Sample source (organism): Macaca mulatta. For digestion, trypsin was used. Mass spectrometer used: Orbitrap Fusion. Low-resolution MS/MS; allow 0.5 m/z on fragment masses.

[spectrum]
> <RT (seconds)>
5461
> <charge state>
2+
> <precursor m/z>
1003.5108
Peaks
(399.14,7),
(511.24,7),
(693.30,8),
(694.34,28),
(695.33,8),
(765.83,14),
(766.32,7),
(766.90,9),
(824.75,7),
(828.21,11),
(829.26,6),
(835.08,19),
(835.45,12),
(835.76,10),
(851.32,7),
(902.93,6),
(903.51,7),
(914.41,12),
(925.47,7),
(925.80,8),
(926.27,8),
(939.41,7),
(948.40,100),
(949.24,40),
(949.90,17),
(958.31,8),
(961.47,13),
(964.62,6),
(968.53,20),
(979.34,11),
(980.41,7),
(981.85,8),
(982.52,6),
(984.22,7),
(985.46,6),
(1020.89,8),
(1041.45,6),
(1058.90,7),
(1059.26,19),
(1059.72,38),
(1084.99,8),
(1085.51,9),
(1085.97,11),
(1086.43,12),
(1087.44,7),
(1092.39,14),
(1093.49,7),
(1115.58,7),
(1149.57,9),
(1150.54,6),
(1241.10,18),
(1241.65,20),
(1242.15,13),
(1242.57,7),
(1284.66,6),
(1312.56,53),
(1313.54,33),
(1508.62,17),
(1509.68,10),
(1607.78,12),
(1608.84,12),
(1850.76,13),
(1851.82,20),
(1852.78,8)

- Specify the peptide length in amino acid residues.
  Length: 16 residues.

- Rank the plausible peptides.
  [TMTpro]-EGAMSAQLGYPVVGWH (confidence 98%)

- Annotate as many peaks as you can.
  y3 at 399.14, b4 at 693.30, y6 at 694.34, y6 isotope at 695.33, b6 at 851.32, y8 at 914.41, b7-H2O at 961.47, b7 at 979.34, b7 isotope at 980.41, b8 at 1092.39, b8 isotope at 1093.49, b9 at 1149.57, b9 isotope at 1150.54, a10 at 1284.66, b10 at 1312.56, y12 at 1313.54, b12 at 1508.62, b12 isotope at 1509.68, b13 at 1607.78, b13 isotope at 1608.84, b15 at 1850.76

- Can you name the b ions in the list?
  b4, b6, b7, b8, b9, b10, b12, b13 and b15.

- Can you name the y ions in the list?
  y3, y6, y8 and y12.

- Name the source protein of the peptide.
  Dystroglycan 1 (DAG1, I0FPJ6), residues 282 to 297 (not unique: other genes encoding it, 1).